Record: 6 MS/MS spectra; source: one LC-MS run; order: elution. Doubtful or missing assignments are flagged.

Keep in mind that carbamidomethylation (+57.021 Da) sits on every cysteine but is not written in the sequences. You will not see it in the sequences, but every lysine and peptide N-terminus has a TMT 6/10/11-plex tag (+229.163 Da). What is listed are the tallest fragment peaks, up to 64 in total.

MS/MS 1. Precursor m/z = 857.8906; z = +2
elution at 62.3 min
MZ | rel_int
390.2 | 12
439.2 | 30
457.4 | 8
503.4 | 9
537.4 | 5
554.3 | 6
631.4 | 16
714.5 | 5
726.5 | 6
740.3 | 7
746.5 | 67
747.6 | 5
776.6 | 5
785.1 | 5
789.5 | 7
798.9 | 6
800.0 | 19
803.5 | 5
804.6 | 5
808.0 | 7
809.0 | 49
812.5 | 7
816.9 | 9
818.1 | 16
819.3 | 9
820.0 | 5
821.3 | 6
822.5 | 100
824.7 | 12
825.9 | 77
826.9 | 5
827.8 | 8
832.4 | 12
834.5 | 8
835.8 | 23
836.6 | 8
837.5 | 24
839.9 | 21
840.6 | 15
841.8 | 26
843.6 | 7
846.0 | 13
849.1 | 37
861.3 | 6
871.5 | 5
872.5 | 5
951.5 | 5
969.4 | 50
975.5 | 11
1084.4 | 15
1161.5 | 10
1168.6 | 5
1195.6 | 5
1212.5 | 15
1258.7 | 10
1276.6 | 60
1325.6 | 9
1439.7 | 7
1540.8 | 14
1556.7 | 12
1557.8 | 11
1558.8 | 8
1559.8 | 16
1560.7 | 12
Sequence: CLQDN(deam)NWDYTR
Probability: 95%
Runners-up: n/a
Error: +2.7 ppm
Bond coverage: 10 of 10
Identified fragments:
mz,ion
390.2,b1
439.2,y3
503.4,b2
554.3,y4
631.4,b3
740.3,y5
746.5,b4
747.6,b4+i
837.5,y6-NH3
849.1,parent-H2O^2
861.3,b5
951.5,y7-H2O
969.4,y7
975.5,b6
1084.4,y8
1161.5,b7
1195.6,y9-NH3
1212.5,y9
1276.6,b8
1325.6,y10
1439.7,b9
1540.8,b10

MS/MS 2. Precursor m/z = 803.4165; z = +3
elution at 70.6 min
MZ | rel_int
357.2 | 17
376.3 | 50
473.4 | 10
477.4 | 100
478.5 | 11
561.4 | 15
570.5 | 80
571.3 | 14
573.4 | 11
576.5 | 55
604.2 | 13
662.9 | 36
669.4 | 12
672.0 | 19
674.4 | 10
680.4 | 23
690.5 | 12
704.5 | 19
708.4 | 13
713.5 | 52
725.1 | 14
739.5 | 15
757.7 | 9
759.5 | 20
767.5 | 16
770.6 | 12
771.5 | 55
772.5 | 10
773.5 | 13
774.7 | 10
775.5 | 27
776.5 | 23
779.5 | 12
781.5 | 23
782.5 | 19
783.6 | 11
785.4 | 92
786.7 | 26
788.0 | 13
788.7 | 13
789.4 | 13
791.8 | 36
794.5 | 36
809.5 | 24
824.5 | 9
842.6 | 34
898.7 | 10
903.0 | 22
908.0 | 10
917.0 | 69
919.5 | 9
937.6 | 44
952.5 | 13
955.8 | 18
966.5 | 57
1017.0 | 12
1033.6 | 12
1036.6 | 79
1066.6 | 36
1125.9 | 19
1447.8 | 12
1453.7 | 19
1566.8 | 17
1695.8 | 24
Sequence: SYSLEQESNGEIEHVTK
Probability: 99%
Runners-up: n/a
Error: +0.2 ppm
Bond coverage: 11 of 16
Identified fragments:
mz,ion
357.2,y4^2
376.3,y1
477.4,y2
478.5,y2+i
576.5,y3
662.9,b10^2
672.0,y10^2
680.4,b4
713.5,y4
781.5,a5
809.5,b5
824.5,y5-H2O
842.6,y5
908.0,b14-H2O^2
917.0,b14^2
919.5,b6-H2O
937.6,b6
955.8,y6
966.5,b15^2
1017.0,b16^2
1066.6,b7
1453.7,b11
1566.8,b12
1695.8,b13

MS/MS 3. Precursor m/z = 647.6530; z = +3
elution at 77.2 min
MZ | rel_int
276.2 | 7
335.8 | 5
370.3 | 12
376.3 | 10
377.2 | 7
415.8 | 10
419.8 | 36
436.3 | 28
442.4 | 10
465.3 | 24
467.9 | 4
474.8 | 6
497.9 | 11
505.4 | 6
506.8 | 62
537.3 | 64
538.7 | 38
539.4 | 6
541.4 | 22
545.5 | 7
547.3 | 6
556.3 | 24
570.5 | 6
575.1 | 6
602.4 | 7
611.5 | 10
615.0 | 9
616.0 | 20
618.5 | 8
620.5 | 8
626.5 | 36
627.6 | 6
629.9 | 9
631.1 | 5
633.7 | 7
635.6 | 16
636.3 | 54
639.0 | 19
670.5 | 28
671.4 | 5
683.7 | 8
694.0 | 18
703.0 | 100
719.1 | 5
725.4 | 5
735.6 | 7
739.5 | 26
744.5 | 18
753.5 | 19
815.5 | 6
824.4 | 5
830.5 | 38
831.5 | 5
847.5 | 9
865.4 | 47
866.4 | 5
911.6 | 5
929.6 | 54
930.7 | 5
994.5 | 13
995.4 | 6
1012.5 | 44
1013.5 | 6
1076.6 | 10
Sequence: LVVECVM(ox)NN(deam)VTCTR
Probability: 80%
Runners-up: LVVECVM(ox)N(deam)NVTCTR - 20%
Same sequence; the site is what is uncertain.
Identified fragments, taking the likeliest candidate:
mz,ion
276.2,y2
376.3,y6^2
415.8,b5^2
436.3,y3
442.4,b2
465.3,b6^2
497.9,y8-H2O^2
506.8,y8^2
537.3,y4
538.7,b7^2
541.4,b3
547.3,y9-H2O^2
556.3,y9^2
636.3,y5 or y10^2
670.5,b4
671.4,b4+i
694.0,b10-H2O^2
703.0,b10^2
744.5,b11-H2O^2
753.5,b11^2
824.4,b12-H2O^2
830.5,b5
831.5,b5+i
865.4,y7
866.4,y7+i
911.6,b6-H2O
929.6,b6
930.7,b6+i
994.5,y8-H2O
995.4,y8-H2O+i
1012.5,y8
1013.5,y8+i
1076.6,b7

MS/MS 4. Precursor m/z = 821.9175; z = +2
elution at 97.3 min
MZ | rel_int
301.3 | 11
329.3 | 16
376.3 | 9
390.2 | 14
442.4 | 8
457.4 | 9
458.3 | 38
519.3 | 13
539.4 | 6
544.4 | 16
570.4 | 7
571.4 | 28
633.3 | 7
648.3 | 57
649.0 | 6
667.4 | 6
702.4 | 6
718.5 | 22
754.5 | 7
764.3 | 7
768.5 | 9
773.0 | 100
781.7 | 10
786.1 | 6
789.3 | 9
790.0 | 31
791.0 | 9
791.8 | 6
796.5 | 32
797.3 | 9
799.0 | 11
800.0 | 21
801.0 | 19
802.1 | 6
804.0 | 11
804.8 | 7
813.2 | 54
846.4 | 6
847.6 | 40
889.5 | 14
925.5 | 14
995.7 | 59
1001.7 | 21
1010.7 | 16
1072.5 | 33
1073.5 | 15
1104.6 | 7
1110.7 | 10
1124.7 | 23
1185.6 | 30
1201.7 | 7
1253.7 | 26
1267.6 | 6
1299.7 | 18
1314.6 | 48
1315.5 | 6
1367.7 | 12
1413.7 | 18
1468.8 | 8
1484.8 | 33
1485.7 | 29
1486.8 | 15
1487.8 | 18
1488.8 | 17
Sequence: VQ(deam)IFEYNENTR
Probability: 99%
Runners-up: n/a
Error: +0.2 ppm
Bond coverage: 10 of 10
Identified fragments:
mz,ion
301.3,a1
329.3,b1
390.2,y3
458.3,b2
519.3,y4
571.4,b3
633.3,y5
649.0,y10-H2O^2
718.5,b4
796.5,y6
797.3,y6+i
813.2,parent-H2O^2
847.6,b5
925.5,y7
1010.7,b6
1072.5,y8
1073.5,y8+i
1124.7,b7
1185.6,y9
1253.7,b8
1314.6,y10
1315.5,y10+i
1367.7,b9
1468.8,b10

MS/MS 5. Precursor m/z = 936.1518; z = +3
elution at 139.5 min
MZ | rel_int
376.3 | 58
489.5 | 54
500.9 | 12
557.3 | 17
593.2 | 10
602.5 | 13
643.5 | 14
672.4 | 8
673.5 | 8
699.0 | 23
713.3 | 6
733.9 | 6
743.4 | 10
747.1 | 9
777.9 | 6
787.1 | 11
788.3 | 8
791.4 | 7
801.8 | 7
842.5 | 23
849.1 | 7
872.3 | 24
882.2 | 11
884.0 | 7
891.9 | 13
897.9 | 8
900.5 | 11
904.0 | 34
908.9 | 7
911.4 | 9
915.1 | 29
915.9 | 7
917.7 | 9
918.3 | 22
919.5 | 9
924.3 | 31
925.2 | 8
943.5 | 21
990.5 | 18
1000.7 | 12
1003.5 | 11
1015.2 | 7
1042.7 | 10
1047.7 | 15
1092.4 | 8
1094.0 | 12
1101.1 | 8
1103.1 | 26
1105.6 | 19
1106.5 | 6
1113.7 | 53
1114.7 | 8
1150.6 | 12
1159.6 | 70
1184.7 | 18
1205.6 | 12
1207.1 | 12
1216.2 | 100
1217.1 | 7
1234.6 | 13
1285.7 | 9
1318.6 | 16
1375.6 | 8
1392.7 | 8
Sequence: AAAASAAEAGIATT(fo)GTEDSDDALLK
Probability: 65%
Runners-up: AAAASAAEAGIATTGT(fo)EDSDDALLK - 15%; AAAASAAEAGIAT(fo)TGTEDSDDALLK - 10%
Same sequence; the site is what is uncertain.
Identified fragments, taking the likeliest candidate:
mz,ion
376.3,y1
489.5,y2
500.9,b10^2
593.2,b12^2
602.5,y3
643.5,b13^2
672.4,b6
699.0,b14-H2O^2
743.4,b7
777.9,b16-H2O^2
787.1,b16^2
842.5,b17-H2O^2
904.0,y15^2
908.9,b18^2
943.5,b9
990.5,y7
1000.7,b10
1094.0,b22-H2O^2
1103.1,b22^2
1105.6,y8
1106.5,y8+i
1113.7,b11
1114.7,b11+i
1150.6,b23-H2O^2
1159.6,b23^2
1184.7,b12
1207.1,b24-H2O^2
1216.2,b24^2
1234.6,y9
1285.7,b13
1392.7,y11

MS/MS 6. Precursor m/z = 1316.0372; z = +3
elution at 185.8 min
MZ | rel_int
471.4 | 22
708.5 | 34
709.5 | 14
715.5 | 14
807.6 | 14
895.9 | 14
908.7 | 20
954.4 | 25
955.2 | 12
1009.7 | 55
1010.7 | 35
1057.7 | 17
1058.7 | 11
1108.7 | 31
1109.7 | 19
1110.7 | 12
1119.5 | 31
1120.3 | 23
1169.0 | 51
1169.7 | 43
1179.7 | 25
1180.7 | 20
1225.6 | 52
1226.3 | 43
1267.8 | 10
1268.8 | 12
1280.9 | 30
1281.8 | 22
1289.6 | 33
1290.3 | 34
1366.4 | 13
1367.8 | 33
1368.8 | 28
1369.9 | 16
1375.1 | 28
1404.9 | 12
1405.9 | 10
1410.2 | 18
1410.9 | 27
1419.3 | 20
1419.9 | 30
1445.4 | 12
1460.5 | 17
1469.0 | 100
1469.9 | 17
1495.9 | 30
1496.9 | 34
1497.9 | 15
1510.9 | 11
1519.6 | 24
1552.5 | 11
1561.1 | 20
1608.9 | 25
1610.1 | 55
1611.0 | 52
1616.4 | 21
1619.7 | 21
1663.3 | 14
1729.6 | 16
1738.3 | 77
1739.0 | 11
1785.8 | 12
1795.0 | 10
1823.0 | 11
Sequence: QIPFPSGTPLHAN(deam)SMVSENVIQSTAVTTVSSGTK with an M+1 precursor
Probability: 55%
Runners-up: QIPFPSGTPLHANSMVSEN(deam)VIQSTAVTTVSSGTK with an M+1 precursor - 25%
Identified fragments, taking the likeliest candidate:
mz,ion
471.4,b2
708.5,y5
709.5,y5+i
715.5,b4
807.6,y6
908.7,y7
1009.7,y8
1010.7,y8+i
1057.7,b8
1058.7,b8+i
1108.7,y9
1109.7,y9+i
1119.5,b19^2
1169.0,b20^2
1179.7,y10
1180.7,y10+i
1225.6,b21^2
1267.8,b10
1280.9,y11
1281.8,y11+i
1289.6,b22^2
1367.8,y12
1368.8,y12+i
1404.9,b11
1405.9,b11+i
1419.3,b25^2
1469.0,b26^2
1495.9,y13
1496.9,y13+i
1519.6,b27^2
1561.1,b28-H2O^2
1608.9,y14
1619.7,b29^2
1663.3,b30^2
1738.3,y32^2
1785.8,b33^2 or y33-H2O^2

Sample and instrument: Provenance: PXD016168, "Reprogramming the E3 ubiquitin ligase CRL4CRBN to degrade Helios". Sample organism: Homo sapiens. Recorded for this sample: run type: fraction series; strain: Jurkat; material: cells; health: T-cell acute lymphoblastic leukemia cell line; time: 4 hours; tmt channels: vehicle (DMSO) x3, ALV1 1 µM, ALV2 1 µM; fraction: 22. For digestion, trypsin was used. MS2 spectra: CID, acquired on Orbitrap Fusion Lumos. Fragment m/z values are accurate only to about 0.5.